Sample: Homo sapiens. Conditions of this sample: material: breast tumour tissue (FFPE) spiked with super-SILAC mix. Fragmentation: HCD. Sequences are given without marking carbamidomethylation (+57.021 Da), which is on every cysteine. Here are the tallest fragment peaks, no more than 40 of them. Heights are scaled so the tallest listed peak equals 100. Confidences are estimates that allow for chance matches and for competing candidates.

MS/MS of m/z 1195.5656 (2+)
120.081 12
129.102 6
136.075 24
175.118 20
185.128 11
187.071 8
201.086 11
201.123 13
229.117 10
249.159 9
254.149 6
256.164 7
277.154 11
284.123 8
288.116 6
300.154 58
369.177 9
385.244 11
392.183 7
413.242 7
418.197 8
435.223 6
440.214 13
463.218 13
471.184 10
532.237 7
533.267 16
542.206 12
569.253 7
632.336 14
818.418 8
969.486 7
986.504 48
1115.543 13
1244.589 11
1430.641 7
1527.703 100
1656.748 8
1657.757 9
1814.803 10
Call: IADLYSAEPGEEEPAWVQTER
Match confidence: 0.99
Chemical formula: C105H156N26O38
Share of listed intensity explained: 85%
Protein: Reticulocalbin-3 (RCN3, Q96D15)
Peak identities:
1527.703  y13
300.154  b3
986.504  y8
136.075  imm(Y)
175.118  y1
533.267  y4
632.336  y5
1115.543  y9
201.123  int DL-CO
463.218  int ADLY
542.206  int PGEEE
1244.589  y10
277.154  int LY
201.086  int AE
385.244  a4
185.128  b2
1814.803  y16
229.117  int DL
1657.757  y14 isotope
249.159  int LY-CO
1656.748  y14
284.123  int EPG
187.071  int AD
818.418  y6
392.183  int DLY
969.486  y8-NH3
1430.641  y12
413.242  b4
435.223  int LYSA
288.116  int SAE